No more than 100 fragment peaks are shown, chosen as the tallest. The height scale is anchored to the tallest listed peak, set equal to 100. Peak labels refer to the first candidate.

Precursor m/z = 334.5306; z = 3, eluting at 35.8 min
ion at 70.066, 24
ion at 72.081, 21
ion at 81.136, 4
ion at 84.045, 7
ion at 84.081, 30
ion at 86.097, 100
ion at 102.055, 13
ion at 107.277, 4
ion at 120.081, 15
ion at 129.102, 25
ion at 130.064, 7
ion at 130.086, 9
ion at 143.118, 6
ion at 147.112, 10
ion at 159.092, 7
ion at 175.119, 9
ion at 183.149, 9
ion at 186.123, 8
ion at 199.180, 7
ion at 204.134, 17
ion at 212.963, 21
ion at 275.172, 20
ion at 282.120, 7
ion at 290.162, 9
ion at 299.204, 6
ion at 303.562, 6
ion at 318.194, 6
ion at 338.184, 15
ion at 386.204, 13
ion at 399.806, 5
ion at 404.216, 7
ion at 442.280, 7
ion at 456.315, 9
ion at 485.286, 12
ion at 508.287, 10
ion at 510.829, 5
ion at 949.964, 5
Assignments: 147.11 = y1 +K | 204.13 = y2 +G | 275.17 = y3 +A | 404.22 = y4 +E | 186.12 = b2 +KG | 299.20 = b3 +I | 485.29 = b4 +W | 129.10 = y1-H2O | 130.09 = y1-NH3 | 386.20 = y4-H2O | 84.05 = immonium E-H2O | 84.08 = immonium K-NH3 | 86.10 = immonium L/I | 102.06 = immonium E | 159.09 = immonium W
Match: KGIWLEAGK
Conf.: 99%
Elemental formula: C47H76N12O12 | Calculated monoisotopic mass: 1000.5706 Da | Precursor mass error: -0.6 ppm | Matched intensity: 57% | Bond coverage: 7 of 8 | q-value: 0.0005 | Species: Bos taurus | Neutral mass: 1000.570 Da | Stretches of unproven order: K1-G2

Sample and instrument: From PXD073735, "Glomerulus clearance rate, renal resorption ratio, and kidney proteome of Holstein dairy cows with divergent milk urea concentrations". In terms of species, the sample is from Bos taurus. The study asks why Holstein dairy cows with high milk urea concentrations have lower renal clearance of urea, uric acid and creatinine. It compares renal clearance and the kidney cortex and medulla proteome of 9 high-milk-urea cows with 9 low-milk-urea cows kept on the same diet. Conditions of this sample: strain: German Holstein; material: kidney cortex and medulla; medium: total mixed ration, 15% crude protein. For digestion, trypsin was used. Acquisition instrument: Q Exactive HF.